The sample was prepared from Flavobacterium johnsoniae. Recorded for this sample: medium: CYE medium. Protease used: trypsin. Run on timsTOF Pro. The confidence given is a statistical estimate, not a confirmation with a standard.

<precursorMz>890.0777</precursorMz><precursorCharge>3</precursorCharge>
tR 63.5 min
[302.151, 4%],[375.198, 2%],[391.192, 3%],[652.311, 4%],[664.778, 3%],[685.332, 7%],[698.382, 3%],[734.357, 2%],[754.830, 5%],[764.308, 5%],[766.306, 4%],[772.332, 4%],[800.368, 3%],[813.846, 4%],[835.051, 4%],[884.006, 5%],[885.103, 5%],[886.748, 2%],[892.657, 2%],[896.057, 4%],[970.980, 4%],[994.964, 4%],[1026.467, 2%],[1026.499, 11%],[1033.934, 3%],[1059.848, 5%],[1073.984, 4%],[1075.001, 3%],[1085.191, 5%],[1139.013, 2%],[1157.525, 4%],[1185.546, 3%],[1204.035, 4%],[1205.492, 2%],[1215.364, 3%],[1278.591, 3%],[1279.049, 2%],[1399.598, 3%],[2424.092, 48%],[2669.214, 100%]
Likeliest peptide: IMGGYGTDDRYEANVNLNYFNNK
Match confidence: 0.90
Modifications: none
Elemental formula: C116H170N32O39S
Calculated monoisotopic mass: 2667.2024 Da
Share of listed intensity explained: 31%
Bond coverage: 8 of 22
Precursor neutral mass: 2667.211 Da
Fragment annotation:
302.151	b3
375.198	y3
685.332	y5
772.332	b14²⁺
994.964	y16²⁺
1026.499	y8
1073.984	b19²⁺
1139.013	b20-NH3²⁺
1204.035	y21-NH3²⁺
2424.092	y21